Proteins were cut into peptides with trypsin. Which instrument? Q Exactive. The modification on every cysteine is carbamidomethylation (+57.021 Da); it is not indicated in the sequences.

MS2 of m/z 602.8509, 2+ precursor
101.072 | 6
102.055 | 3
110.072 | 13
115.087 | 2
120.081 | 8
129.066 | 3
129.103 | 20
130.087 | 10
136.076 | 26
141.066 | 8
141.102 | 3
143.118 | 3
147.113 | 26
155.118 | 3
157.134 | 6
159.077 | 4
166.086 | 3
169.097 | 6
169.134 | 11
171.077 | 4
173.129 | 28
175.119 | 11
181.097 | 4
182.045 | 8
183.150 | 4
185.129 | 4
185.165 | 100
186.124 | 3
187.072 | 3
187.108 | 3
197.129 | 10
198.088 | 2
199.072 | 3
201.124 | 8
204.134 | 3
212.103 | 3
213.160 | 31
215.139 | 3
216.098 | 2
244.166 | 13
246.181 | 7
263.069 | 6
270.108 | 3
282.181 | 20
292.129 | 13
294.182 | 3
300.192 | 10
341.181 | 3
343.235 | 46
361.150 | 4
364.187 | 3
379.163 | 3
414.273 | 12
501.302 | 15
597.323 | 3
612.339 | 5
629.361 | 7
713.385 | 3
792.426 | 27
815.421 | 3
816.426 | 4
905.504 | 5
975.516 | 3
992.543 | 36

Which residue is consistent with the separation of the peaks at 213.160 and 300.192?
Gap: 87.032 | Match: serine (S) | Residue mass: 87.032

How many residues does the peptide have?
The peptide is 11 residues long.

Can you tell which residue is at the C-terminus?
Residue: lysine (K).

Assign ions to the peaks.
* 147.113 = y1
* 246.181 = y2
* 343.235 = y3
* 414.273 = y4
* 501.302 = y5
* 629.361 = y6
* 792.426 = y7
* 905.504 = y8
* 992.543 = y9
* 213.160 = b2
* 300.192 = b3
* 129.103 = y1-18
* 130.087 = y1-17
* 612.339 = y6-17
* 975.516 = y9-17
* 282.181 = b3-18
* 185.165 = a2
* 141.066 = int SA-18
* 141.102 = int AP-28
* 159.077 = int SA
* 169.097 = int AP
* 169.134 = int PV-28
* 173.129 = int SI-28
* 187.108 = int VS
* 197.129 = int PV
* 198.088 = int QS-18
* 201.124 = int SI
* 216.098 = int QS
* 292.129 = int YQ
* 361.150 = int YQS-18
* 364.187 = int SIY
* 379.163 = int YQS
* 101.072 = Q immonium
* 136.076 = Y immonium

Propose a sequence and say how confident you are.
LVSIYQSAPVK
ID confidence: 99%
Competing matches: nothing close